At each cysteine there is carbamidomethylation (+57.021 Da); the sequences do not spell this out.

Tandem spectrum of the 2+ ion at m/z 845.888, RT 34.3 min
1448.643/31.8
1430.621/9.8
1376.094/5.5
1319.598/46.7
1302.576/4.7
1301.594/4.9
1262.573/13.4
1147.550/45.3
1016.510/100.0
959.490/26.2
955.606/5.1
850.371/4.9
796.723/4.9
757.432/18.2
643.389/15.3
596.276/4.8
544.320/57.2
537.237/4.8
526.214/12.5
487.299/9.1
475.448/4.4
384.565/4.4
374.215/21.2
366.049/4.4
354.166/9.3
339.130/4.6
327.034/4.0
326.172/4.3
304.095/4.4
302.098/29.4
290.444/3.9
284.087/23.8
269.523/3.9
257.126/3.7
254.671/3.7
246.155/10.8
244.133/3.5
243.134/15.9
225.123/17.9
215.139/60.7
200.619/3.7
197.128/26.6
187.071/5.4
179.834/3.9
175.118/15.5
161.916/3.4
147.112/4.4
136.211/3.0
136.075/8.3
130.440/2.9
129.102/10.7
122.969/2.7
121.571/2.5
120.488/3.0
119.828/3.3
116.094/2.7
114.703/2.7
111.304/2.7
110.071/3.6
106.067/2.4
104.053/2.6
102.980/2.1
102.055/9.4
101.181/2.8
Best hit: EIEGDMGDSNVGLQAR (prob. 99%)
Mods: none
Calculated monoisotopic mass: 1689.7628 Da
Cleavages seen: 13 of 15
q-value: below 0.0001
Protein: Protein RecA (recA, A0A1P8JJU7)
Location: 161-176
Protein's organism: Prevotella intermedia
Explained peaks: 102.06 (a1), 104.05 (immonium M), 175.12 (y1), 187.07 (int(EG)), 215.14 (a2), 225.12 (b2-H2O), 243.13 (b2), 246.16 (y2), 284.09 (int(EGD-H2O)), 302.10 (int(EGD)), 304.10 (int(GDM)), 354.17 (b3-H2O), 374.22 (y3), 487.30 (y4), 526.21 (b5-H2O), 544.32 (y5), 643.39 (y6), 757.43 (y7), 959.49 (y9), 1016.51 (y10), 1147.55 (y11), 1262.57 (y12), 1301.59 (y13-H2O), 1302.58 (y13-NH3), 1319.60 (y13), 1430.62 (y14-H2O), 1448.64 (y14)

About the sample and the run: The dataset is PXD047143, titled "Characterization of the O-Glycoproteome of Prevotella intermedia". Biological source: Prevotella intermedia ATCC 25611 = DSM 20706. Sample details: strain: ATCC 25611. Proteins were proteolysed with trypsin. The instrument in this experiment was Orbitrap Fusion Lumos.